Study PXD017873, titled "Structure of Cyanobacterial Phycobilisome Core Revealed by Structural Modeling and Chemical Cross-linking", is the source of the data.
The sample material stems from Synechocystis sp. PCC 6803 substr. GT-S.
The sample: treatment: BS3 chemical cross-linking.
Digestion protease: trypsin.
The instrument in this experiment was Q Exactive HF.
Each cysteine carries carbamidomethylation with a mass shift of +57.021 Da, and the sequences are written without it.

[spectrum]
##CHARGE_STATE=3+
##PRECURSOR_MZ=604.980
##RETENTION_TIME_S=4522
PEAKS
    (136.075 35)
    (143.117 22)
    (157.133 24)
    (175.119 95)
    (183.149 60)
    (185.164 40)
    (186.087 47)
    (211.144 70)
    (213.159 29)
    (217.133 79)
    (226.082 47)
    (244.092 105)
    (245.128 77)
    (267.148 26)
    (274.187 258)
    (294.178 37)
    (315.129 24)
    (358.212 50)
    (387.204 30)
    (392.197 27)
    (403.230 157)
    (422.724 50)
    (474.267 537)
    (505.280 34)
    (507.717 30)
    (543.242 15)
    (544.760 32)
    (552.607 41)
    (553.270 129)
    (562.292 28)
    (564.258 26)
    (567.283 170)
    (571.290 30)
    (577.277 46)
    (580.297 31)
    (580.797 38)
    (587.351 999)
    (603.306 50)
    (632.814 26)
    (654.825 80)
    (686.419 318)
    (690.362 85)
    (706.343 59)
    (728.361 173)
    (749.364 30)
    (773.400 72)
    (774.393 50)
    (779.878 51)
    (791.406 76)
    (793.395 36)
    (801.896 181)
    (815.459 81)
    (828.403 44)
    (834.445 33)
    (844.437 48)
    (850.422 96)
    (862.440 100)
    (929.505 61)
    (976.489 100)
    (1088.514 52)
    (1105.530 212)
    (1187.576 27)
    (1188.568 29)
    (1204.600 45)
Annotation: 175.12 is y1 | 183.15 is a2 | 185.16 is internal-VL-CO | 186.09 is internal-AN | 211.14 is b2 | 213.16 is internal-VL | 217.13 is internal-PF-CO | 245.13 is internal-PF | 274.19 is y2 | 294.18 is y5²⁺ | 358.21 is b3 | 392.20 is internal-PFF | 403.23 is y3 | 474.27 is y4 | 505.28 is b4 | 567.28 is y16³⁺ | 577.28 is internal-PFFGGA | 587.35 is y5 | 654.83 is y13²⁺ | 686.42 is y6 | 690.36 is b7 | 728.36 is y14²⁺ | 773.40 is b8-H2O | 791.41 is b8 | 801.90 is y15²⁺ | 834.45 is a9 | 844.44 is b9-H2O | 850.42 is y16²⁺ | 862.44 is b9 | 976.49 is b10
Assignment: LPFFGGATANEVLAEVR with a sodium ion in place of a proton (+21.982 Da) (unlocalised)
Assignment confidence: probable, 90%
Observed mass: 1811.918 Da